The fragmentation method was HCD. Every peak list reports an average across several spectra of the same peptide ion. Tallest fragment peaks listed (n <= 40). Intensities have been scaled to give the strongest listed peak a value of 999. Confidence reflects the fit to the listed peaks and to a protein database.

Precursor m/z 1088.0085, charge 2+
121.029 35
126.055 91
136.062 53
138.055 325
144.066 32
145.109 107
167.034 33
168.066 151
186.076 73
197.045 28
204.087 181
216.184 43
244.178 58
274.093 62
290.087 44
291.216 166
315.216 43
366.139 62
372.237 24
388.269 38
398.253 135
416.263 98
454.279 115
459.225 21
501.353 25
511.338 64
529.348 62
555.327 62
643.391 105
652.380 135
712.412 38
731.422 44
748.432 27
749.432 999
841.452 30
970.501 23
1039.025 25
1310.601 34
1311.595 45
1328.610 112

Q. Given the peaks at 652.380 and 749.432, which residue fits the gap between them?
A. The interval measures 97.052 and matches proline (P), residue mass 97.053.

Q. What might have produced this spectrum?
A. [iTRAQ4plex]-VATLNS[Phospho]EEENDPPTYK[iTRAQ4plex]
Confidence: 99%

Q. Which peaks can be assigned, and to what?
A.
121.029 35 ?
126.055 91 ?
136.062 53 ?
138.055 325 ?
144.066 32 ?
145.109 107 cleaved tag
167.034 33 ?
168.066 151 ?
186.076 73 ?
197.045 28 ?
204.087 181 ?
216.184 43 a1
244.178 58 b1
274.093 62 ?
290.087 44 ?
291.216 166 y1
315.216 43 b2
366.139 62 ?
372.237 24 ?
388.269 38 a3
398.253 135 b3-18
416.263 98 b3
454.279 115 y2
459.225 21 int PPTY
501.353 25 a4
511.338 64 b4-18
529.348 62 b4
555.327 62 y3
643.391 105 b5
652.380 135 y4
712.412 38 b6-98
731.422 44 y5-18
748.432 27 ?
749.432 999 y5
841.452 30 b7-98
970.501 23 b8-98
1039.025 25 precursor-98^2
1310.601 34 ?
1311.595 45 ?
1328.610 112 b11-98

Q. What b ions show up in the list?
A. b1, b2, b3, b4 and b5.

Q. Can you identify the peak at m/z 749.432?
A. The ion observed at m/z 749.432 is y5. It represents the last 5 residues (PPTYK), charge 1+.

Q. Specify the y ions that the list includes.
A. y1, y2, y3, y4 and y5.

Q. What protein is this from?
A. Vigilin (Hdlbp, Q8VDJ3), residues 26 to 41.